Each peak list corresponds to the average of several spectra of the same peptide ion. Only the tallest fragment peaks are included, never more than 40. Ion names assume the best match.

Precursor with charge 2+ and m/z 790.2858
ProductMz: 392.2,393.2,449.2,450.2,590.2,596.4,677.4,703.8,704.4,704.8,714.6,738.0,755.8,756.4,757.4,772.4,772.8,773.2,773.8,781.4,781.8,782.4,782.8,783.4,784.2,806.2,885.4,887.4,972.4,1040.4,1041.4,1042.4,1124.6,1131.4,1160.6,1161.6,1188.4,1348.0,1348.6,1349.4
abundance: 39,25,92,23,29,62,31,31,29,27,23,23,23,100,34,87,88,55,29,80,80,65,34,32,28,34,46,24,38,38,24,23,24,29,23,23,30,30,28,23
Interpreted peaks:
y3 or a3: 392.2
y4: 449.2
y4 M+1: 450.2
b5-H2O: 590.2
y5: 596.4
y12(2+): 703.8
y6: 756.4
y6 M+1: 757.4
parent-H2O(2+): 781.4
y7: 885.4
y8: 972.4
b9: 1131.4
y10: 1160.6
b10: 1188.4
b11: 1348.6
b11 M+1: 1349.4
Candidate: (+42.01)-MDMSTSEC(+57.02)FGC(+57.02)GR [0.99]
Theoretical neutral mass: 1578.5571 Da | Order not fixed by the main ion series: D2-M3, S4-T5, G12-R13

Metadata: The analysed material came from Danio rerio. Fragmentation mode: CID. Fragment masses are of low resolution, good to about 0.5 m/z.